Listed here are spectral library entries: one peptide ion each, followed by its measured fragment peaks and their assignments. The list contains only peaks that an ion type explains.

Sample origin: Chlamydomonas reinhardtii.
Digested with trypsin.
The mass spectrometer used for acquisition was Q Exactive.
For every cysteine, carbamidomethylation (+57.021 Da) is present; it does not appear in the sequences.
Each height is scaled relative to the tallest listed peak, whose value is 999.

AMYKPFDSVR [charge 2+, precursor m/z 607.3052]
#1 623.313 -- 189 y5
#2 720.365 -- 999 y6
#3 848.461 -- 131 y7
#4 1011.519 -- 103 y8
Probability: 99%

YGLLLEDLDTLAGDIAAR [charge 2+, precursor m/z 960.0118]
#1 330.168 -- 330 internal LDT
#2 334.180 -- 999 b3
#3 419.264 -- 488 a4
#4 430.274 -- 116 y4
#5 447.261 -- 163 b4
#6 602.332 -- 445 y6
#7 673.360 -- 901 y7
#8 689.379 -- 222 b6
#9 728.365 -- 118 y14-NH3++
#10 786.443 -- 133 y8
#11 804.417 -- 205 b7
#12 887.497 -- 361 y9
#13 951.005 -- 186 precursor-H2O++
#14 1002.518 -- 286 y10
#15 1230.643 -- 344 y12
#16 1317.695 -- 147 b12
#17 1359.687 -- 262 y13
#18 1472.773 -- 118 y14
#19 1473.772 -- 130 y14 13C
Probability: 99%